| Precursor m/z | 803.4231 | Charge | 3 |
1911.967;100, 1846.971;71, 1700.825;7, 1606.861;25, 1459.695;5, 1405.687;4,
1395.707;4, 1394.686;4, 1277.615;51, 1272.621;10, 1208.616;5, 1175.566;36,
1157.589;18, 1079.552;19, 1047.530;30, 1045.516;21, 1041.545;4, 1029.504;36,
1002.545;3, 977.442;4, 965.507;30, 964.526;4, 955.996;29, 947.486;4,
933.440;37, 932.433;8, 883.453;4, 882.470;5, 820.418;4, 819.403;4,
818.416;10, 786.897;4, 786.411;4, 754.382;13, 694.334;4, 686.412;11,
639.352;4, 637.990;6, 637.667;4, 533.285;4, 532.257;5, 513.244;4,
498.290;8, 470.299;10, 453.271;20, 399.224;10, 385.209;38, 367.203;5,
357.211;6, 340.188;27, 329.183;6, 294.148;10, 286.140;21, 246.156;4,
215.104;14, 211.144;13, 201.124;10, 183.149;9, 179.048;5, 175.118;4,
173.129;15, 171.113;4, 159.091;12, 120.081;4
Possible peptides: {"VDLGIPLELWDKPSAEITHM(ox)K": "99%"}
Mods: oxidation on M20
Chemical formula: C109H174N26O33S
Precursor error: +0.7 ppm
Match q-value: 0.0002
Order not fixed by the main ion series: V1-D2, L3-G4, P6-L7, L9-W10, S14-E16, T18-H19, M20-K21
Peak labels: 159.091 imm W; 215.104 b2; 286.140 internal DLG; 294.148 y2; 340.188 internal PLE; 357.211 a4; 367.203 b4-H2O; 385.209 b4; 399.224 internal DLGI; 453.271 internal IPLE; 470.299 a5; 498.290 b5; 532.257 y4; 639.352 internal PLELW; 754.382 internal PLELWD; 786.411 y13^2+; 882.470 b16^2+; 932.433 y8; 947.486 y16-NH3^2+; 955.996 y16^2+; 965.507 y9-CH4SO; 1029.504 y9; 1157.589 y10; 1272.621 y11; 1700.825 y14; 1846.971 y16-CH4SO

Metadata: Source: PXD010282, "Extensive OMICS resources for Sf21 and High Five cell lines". Species in the dataset: Spodoptera frugiperda and Trichoplusia ni. Sample details: strain: High Five; material: cells; extract: tryptic peptides, high pH reversed-phase prefractionated; method: MaxQuant Andromeda peak list, HCD FTMS. The proteins underwent trypsin digestion. Multiply charged fragments may be listed at their singly charged m/z, since the data were charge-deconvoluted.